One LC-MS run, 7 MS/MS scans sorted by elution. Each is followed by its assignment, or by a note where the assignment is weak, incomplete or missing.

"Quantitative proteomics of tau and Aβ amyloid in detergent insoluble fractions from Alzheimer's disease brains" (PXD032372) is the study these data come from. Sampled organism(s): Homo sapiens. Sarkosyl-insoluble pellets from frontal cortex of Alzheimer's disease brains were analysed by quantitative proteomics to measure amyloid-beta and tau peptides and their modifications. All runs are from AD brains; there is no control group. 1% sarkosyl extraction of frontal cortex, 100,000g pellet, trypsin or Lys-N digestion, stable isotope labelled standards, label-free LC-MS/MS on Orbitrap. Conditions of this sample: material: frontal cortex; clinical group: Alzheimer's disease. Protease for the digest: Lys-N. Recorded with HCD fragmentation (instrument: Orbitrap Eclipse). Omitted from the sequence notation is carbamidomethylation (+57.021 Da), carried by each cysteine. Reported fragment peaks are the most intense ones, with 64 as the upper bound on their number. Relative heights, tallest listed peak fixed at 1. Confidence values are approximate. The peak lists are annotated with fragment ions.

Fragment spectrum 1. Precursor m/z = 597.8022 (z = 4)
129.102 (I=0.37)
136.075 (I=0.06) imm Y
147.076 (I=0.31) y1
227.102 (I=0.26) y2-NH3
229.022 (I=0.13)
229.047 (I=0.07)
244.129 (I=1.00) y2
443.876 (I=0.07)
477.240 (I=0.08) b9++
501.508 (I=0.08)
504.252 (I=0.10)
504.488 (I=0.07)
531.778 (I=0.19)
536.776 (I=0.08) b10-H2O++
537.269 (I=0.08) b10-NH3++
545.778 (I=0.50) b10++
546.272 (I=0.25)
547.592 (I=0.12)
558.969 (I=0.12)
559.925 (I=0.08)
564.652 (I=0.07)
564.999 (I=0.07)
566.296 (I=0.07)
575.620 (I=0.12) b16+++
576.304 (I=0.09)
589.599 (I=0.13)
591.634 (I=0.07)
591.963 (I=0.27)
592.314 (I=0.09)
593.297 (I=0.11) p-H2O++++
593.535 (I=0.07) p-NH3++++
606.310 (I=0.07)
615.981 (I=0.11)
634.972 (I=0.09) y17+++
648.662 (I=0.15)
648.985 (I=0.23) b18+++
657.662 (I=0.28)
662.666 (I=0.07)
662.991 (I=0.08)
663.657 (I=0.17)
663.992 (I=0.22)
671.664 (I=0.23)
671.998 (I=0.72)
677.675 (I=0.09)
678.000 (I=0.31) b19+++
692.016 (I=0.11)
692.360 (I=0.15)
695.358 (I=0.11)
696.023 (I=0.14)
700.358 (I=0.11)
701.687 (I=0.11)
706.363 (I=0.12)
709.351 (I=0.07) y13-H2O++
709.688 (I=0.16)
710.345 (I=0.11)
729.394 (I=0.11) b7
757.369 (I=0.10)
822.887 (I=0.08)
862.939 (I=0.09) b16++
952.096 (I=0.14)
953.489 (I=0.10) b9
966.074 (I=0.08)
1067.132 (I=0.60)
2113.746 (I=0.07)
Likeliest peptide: KRGSGKDSHHPAR[Deamidated]TAHYGSLPQ
Estimated probability: 35%
Next best: something else, 65%

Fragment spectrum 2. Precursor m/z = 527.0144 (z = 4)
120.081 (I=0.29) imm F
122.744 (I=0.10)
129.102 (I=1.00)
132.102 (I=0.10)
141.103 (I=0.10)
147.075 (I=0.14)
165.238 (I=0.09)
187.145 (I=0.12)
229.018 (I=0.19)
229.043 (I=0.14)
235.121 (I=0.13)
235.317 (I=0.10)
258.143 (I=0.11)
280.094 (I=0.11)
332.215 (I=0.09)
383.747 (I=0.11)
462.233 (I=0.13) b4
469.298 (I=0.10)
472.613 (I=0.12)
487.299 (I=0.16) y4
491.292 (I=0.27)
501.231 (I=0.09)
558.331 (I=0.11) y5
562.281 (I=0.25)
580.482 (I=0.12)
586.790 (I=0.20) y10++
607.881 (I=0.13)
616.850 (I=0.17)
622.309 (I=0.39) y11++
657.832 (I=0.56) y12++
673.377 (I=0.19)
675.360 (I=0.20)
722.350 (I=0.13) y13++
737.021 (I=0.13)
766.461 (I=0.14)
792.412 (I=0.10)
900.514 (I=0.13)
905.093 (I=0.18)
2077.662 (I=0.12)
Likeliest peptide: KFADLSEAANRN[Deamidated]NDALRQA
Estimated probability: 35%
Next best: KFADLSEAAN[Deamidated]RNNDALRQA, 30%; KFADLSEAANRNN[Deamidated]DALRQA, 25%
Localization is not certain.
Taxon: Homo sapiens

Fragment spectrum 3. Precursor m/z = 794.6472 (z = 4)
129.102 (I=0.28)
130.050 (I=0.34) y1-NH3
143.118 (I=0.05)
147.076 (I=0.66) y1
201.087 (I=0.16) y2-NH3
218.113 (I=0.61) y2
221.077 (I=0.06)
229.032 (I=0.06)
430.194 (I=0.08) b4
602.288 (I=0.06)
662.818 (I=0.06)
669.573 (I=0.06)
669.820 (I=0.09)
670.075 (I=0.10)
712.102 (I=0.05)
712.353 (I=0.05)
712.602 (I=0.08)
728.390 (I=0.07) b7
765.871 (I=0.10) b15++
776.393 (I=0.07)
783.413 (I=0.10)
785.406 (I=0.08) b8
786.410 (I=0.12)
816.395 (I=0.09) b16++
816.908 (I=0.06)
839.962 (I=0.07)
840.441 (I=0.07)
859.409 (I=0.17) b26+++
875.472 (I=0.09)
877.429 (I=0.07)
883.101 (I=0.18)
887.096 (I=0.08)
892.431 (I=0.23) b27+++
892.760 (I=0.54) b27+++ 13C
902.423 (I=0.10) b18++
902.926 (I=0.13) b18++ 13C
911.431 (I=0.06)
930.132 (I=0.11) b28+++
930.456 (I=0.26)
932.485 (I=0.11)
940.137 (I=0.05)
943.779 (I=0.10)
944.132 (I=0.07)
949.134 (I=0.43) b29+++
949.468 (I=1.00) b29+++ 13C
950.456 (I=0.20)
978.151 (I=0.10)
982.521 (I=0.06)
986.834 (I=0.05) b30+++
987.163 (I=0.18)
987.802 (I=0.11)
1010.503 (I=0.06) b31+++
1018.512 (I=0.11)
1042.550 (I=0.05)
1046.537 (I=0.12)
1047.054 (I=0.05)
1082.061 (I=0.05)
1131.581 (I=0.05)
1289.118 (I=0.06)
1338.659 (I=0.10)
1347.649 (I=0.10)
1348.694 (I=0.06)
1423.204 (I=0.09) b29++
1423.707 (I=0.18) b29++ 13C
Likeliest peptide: KADDLGKGGNEESTKTGN[Deamidated]AGSRLACGVIGIAQ
Estimated probability: 75%
Next best: KADDLGKGGN[Deamidated]EESTKTGNAGSRLACGVIGIAQ, 5%; something else, 20%
Localization is not certain.
Taxon: Homo sapiens

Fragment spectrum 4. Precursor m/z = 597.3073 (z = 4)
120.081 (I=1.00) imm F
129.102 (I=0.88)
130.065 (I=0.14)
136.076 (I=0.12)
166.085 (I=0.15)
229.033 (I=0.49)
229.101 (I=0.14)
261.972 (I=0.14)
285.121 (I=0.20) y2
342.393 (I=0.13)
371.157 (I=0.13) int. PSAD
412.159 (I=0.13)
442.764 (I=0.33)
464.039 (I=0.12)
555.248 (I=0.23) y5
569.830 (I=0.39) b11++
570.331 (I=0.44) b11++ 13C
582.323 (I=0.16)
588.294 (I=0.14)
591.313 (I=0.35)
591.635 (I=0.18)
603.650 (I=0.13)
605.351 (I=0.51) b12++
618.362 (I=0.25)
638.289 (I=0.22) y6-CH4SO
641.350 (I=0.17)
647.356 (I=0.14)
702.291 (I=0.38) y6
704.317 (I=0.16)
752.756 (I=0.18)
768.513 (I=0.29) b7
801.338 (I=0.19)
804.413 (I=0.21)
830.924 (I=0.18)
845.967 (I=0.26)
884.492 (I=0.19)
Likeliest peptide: KRVIISAPSADAPMFVM[Oxidation]GVNHE via the M+1 peak
Estimated probability: 90%
Chemical formula: C104H169N29O31S2 | Calculated monoisotopic mass: 2384.1981 Da | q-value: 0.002 | Taxon: Homo sapiens | Stretches of unproven order: K1-A7, P8-D11, P13-V16, G18-N20, H21-E22

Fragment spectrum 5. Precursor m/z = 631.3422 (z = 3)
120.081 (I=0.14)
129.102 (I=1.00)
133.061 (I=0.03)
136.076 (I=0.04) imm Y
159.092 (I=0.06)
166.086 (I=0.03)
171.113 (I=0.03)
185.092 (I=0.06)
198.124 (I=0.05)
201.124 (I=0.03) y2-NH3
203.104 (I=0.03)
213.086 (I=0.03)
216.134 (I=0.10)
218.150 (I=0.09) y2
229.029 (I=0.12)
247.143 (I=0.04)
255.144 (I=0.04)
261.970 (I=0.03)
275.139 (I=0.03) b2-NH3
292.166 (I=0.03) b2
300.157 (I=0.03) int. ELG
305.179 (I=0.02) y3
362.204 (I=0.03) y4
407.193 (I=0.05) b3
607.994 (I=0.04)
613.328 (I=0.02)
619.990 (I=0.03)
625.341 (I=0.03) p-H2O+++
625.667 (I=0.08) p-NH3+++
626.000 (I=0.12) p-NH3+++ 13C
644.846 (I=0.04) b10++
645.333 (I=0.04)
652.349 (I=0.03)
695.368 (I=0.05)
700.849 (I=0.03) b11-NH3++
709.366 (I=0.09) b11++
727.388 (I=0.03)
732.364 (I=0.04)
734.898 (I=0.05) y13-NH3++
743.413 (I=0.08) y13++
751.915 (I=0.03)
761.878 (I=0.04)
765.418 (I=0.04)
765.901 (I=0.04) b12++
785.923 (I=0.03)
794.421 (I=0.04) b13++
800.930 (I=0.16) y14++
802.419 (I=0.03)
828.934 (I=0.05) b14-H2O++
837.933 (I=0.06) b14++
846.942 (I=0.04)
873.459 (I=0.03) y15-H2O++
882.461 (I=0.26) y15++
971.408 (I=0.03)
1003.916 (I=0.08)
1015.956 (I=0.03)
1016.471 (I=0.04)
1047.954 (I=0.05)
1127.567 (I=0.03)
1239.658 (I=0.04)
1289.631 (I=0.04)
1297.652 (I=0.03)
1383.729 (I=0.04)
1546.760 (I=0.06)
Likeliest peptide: KYN[Deamidated]QLLRIEEELGSKA
Estimated probability: 99%
Chemical formula: C83H138N22O28 | Calculated monoisotopic mass: 1891.0051 Da | Error: -0.2 ppm | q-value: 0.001 | Taxon: Homo sapiens | Stretches of unproven order: Q4-E10, K15-A16

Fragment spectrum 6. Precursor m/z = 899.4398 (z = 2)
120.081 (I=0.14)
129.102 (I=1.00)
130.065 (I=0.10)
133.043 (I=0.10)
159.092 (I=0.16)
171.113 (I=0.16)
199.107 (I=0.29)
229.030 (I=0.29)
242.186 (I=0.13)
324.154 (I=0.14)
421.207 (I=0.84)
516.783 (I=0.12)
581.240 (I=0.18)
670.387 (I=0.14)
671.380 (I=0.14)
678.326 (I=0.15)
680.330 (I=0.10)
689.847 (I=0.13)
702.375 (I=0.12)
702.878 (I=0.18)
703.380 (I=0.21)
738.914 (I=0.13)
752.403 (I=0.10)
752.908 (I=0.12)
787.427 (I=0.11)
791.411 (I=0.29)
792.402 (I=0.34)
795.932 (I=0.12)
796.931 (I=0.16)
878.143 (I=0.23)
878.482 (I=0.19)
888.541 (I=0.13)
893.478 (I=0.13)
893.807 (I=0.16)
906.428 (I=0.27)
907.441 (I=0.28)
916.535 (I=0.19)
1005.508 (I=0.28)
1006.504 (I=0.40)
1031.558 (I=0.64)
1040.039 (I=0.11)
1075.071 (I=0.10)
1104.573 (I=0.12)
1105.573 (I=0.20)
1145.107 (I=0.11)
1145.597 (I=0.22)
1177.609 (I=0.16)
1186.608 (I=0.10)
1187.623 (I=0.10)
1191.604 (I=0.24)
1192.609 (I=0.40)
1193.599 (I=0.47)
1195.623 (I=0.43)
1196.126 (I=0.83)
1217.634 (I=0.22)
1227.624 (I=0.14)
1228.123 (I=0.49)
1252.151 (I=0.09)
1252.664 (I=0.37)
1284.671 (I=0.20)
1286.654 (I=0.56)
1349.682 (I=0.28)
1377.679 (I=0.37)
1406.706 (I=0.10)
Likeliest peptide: not identified

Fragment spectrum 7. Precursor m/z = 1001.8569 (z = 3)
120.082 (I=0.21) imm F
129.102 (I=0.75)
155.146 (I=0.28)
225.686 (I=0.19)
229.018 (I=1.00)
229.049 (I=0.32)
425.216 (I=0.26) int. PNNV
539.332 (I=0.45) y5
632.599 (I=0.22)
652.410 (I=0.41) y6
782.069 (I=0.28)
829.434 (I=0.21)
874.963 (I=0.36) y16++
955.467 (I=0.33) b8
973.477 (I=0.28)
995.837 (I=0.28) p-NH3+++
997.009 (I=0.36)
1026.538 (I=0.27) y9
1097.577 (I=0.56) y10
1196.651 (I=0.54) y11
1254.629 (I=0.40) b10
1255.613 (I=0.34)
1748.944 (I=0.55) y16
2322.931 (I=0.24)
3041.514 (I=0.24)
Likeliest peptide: KNSSYFVEWIPNNVKVAVCDIPPRGL via the M+1 peak
Estimated probability: 90%
Chemical formula: C137H212N36O38S | Calculated monoisotopic mass: 3001.5484 Da | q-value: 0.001 | Stretches of unproven order: K1-E8, W9-I10, P11-K15, V18-D20, P22-L26